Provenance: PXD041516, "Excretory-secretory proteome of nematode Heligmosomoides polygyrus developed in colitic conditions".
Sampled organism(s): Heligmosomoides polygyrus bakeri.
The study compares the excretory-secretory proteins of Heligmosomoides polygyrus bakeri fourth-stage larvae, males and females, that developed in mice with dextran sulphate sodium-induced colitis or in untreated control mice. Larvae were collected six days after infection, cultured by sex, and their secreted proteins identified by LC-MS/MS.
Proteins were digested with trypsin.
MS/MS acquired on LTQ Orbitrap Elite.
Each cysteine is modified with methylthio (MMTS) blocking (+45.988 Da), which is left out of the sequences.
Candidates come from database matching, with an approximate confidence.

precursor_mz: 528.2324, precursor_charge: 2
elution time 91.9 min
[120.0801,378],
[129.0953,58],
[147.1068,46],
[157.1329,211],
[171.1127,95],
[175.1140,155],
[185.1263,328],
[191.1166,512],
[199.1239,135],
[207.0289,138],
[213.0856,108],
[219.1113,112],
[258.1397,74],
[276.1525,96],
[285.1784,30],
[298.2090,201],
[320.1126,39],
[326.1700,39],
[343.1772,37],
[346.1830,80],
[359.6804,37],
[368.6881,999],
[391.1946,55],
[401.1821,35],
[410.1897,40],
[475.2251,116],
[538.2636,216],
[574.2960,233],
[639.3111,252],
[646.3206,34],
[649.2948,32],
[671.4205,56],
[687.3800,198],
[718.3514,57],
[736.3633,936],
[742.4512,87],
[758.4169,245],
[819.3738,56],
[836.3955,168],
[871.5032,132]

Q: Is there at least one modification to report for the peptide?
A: Modifications to report: none.

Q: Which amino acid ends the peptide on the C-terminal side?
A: Arginine, i.e. R.

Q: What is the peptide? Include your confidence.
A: CGLPTFTDR
ID confidence: 0.90
Runners-up: n/a

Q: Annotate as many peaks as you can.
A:
368.6881: y6 2+
736.3633: y6
120.0801: imm F
639.3111: y5
538.2636: y4
207.0289: b2
171.1127: int GL
718.3514: y6-H2O
391.1946: y3
320.1126: b3
359.6804: y6-H2O 2+

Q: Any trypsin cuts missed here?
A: No, none.

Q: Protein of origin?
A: DUF148 domain-containing protein (HPBE_LOCUS19694, A0A183GC29), residues 28 to 36.

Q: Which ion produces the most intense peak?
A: m/z 368.6881 is identified as y6 2+, representing the last 6 residues (PTFTDR), charge 2+.